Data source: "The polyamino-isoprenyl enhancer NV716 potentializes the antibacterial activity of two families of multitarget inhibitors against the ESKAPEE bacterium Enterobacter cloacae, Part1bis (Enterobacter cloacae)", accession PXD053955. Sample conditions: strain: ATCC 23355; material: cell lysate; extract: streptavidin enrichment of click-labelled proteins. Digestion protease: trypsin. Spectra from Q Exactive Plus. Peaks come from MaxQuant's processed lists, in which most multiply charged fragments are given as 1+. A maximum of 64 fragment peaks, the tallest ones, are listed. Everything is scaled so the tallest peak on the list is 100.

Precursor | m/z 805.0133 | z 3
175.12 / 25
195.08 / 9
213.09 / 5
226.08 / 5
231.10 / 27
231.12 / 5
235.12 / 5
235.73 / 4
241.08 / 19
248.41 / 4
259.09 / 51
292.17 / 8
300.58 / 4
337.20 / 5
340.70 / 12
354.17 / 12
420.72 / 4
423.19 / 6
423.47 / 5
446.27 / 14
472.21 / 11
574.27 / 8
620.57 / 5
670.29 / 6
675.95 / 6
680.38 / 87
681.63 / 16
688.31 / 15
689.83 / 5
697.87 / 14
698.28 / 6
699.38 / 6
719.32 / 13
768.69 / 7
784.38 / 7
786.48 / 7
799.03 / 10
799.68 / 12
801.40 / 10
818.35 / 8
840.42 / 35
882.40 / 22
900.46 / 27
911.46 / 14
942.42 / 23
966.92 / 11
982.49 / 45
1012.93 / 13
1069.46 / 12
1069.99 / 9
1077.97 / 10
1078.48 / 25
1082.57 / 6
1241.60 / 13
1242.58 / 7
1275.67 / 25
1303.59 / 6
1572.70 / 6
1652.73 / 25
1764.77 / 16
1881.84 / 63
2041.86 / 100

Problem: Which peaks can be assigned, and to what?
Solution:
- y1, 175.12
- a2, 231.10
- int PH, 235.12
- b2-18, 241.08
- b2, 259.09
- y5(2+), 292.17
- y6(2+), 340.70
- b3-18, 354.17
- y7(2+), 420.72
- y4, 446.27
- y6, 680.38
- y12(2+), 689.83
- y14-17(2+), 818.35
- y7, 840.42
- y8, 911.46
- y9, 982.49
- y17-17(2+), 1012.93
- y18-17(2+), 1069.46
- y18(2+), 1077.97
- y18(2+) isotope, 1078.48
- y11, 1241.60
- y14, 1652.73
- y16, 1881.84
- y17, 2041.86

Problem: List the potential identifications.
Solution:
  EELC[+57.0215]TQC[+57.0215]NHC[+57.0215]VAAC[+57.0215]PHSAIR (very strong)

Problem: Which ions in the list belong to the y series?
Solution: y1, y4, y5, y6, y7, y8, y9, y11, y12, y14, y16, y17 and y18.

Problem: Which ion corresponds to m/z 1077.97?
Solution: The ion at m/z 1077.97 is y18(2+), corresponding to the last 18 residues (LCTQCNHCVAACPHSAIR), charge 2+.

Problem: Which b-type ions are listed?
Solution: b2.

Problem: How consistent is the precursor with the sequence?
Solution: We calculate m/z 805.0137, so the error is -0.4 ppm.